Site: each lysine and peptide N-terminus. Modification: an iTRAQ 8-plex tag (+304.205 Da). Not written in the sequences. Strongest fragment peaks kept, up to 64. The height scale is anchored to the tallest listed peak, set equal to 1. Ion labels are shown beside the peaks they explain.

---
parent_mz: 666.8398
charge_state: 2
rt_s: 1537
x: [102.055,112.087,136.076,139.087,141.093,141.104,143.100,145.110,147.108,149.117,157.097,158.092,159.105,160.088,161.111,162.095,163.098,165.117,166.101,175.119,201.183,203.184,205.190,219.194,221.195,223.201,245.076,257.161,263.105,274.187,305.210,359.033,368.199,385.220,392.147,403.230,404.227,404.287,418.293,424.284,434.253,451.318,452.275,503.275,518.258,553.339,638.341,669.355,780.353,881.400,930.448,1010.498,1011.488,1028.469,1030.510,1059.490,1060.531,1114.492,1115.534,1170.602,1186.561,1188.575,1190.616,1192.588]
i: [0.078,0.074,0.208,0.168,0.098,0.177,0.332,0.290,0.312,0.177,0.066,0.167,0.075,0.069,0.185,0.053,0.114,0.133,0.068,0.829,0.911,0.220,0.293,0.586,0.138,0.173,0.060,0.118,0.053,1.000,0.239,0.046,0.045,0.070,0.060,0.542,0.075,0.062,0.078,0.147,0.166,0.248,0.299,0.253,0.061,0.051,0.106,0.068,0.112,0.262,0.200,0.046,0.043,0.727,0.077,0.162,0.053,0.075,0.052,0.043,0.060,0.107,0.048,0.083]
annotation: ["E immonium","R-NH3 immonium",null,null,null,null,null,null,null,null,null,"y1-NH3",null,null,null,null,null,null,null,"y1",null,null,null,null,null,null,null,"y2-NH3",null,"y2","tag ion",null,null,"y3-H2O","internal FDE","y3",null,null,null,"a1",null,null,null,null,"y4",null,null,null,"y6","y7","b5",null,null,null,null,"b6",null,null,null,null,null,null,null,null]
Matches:
* FTDFDEVR [0.99]
Mods: only the fixed ones
Elemental formula: C53[13C]7H89N14[15N]O19
Calculated mass: 1331.6664 Da
Measured neutral mass: 1331.665 Da
Order taken from the database: D3-F4

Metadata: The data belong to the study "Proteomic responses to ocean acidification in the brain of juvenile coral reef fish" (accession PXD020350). Sample source (organism): Acanthochromis polyacanthus. Recorded for this sample: material: whole brain; time: juvenile, 5 weeks old; extract: protein, tryptic peptides, SCX fractionated; mixed channels: control and elevated CO2 (short-term, long-term, inter-generational) for sensitive and tolerant parental phenotypes. The protease used was trypsin. The instrument used was Q Exactive HF.